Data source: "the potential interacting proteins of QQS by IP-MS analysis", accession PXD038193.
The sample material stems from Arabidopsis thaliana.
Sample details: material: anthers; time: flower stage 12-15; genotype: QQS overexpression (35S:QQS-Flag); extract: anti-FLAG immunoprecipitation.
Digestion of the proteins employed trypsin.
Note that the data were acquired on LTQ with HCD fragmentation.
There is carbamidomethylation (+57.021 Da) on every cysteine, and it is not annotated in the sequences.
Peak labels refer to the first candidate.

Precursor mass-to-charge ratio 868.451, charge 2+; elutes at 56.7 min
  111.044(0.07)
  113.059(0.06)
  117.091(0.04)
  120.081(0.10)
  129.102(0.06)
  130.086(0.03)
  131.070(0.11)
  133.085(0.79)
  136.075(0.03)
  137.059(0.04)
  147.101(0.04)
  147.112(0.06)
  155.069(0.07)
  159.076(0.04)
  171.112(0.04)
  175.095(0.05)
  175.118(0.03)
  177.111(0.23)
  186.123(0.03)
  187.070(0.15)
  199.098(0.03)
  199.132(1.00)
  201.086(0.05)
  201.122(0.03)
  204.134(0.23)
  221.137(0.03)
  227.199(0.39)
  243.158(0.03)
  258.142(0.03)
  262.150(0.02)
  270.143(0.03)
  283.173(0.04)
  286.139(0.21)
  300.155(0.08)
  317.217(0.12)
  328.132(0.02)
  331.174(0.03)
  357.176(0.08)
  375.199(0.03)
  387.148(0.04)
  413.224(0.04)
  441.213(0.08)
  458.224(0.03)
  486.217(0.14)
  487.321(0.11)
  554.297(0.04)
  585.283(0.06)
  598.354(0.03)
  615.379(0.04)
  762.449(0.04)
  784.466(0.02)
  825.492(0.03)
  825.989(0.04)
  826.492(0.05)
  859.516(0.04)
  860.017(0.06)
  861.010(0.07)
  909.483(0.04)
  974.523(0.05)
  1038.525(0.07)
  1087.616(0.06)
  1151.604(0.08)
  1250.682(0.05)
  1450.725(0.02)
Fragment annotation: 147.11 [y1] | 204.13 [y2] | 317.22 [y3] | 487.32 [y5] | 615.38 [y6] | 762.45 [y7] | 909.48 [y8] | 1038.53 [y9] | 1151.60 [y10] | 1250.68 [y11] | 187.07 [b2] | 286.14 [b3] | 357.18 [b4] | 486.22 [b5] | 585.28 [b6] | 129.10 [y1-H2O] | 130.09 [y1-NH3] | 186.12 [y2-H2O] | 598.35 [y6-NH3] | 974.52 [y9-CH4SO] | 1087.62 [y10-CH4SO] | 159.08 [a2] | 258.14 [a3] | 458.22 [a5] | 300.16 [int VAE] | 120.08 [Imm-F]
Leading candidate: DAVAEVLEM(+15.99)FQGLLGK 0.99
Mods: oxidation on M9; Elemental formula: C77H126N18O25S; Explained intensity: 34%; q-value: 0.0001; Residues the ladder does not order: D1-A2, G12-L13